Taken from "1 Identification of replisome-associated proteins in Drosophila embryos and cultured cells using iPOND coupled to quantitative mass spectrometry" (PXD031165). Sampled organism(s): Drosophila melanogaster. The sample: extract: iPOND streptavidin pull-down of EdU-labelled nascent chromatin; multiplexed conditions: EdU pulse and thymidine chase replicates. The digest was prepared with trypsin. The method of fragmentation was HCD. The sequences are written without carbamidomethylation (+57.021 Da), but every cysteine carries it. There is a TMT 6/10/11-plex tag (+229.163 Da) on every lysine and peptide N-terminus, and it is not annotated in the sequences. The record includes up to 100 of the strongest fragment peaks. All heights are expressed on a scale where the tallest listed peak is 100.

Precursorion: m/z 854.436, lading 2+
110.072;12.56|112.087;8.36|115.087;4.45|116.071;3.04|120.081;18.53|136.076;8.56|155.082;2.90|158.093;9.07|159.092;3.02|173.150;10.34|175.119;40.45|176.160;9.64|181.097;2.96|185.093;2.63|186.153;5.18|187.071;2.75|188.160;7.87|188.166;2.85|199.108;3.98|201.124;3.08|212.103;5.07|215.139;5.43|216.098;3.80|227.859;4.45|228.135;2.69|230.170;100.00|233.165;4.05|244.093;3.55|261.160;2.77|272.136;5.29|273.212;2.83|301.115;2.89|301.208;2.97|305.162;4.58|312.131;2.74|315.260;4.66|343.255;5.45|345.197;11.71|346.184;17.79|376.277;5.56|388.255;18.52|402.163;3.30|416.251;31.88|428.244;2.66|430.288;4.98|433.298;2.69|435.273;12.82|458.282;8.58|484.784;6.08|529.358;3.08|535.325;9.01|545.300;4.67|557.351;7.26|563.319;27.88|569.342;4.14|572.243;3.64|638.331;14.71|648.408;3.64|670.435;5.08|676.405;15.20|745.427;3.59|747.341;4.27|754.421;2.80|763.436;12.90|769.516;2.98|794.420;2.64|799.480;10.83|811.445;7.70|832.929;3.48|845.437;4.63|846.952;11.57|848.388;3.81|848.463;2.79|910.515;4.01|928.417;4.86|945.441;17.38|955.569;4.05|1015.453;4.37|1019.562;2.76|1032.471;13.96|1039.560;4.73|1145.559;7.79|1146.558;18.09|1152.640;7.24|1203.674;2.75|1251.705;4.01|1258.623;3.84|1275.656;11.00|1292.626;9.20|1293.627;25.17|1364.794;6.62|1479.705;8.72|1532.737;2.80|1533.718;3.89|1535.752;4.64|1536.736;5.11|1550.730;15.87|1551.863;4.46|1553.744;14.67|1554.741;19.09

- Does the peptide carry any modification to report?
  None.

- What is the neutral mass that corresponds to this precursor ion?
  Mass (neutral) 1706.857 Da, computed as (m/z − 1.00728) × 2.

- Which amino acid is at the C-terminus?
  Arginine, written R.

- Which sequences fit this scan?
  WFISPTGTNEGNR (high, 99%)

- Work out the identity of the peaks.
  cleaved tag (230.170) | y1 (175.119) | b1 (416.251) | b2 (563.319) | imm F (120.081) | a1 (388.255) | y3 (346.184) | y9 (945.441) | b3 (676.405) | y10 (1032.471) | b4 (763.436) | y12 (1292.626) | y1-NH3 (158.093) | a2 (535.325) | imm R-NH3 (112.087) | y11 (1145.559) | y2-NH3 (272.136) | y9-NH3 (928.417) | p-H2O^2 (845.437) | y10-NH3 (1015.453) | y7 (747.341) | y8 (848.388) | a3 (648.408) | y5-NH3 (572.243) | b4-H2O (745.427) | GTNE internal (402.163) | imm W (159.092) | NEG internal (301.115)

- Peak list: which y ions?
  y1, y3, y7, y8, y9, y10, y11 and y12.

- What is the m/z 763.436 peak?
  Identity of m/z 763.436: b4 - the first 4 residues (WFIS), charge 1+.

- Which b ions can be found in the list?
  b1, b2, b3 and b4.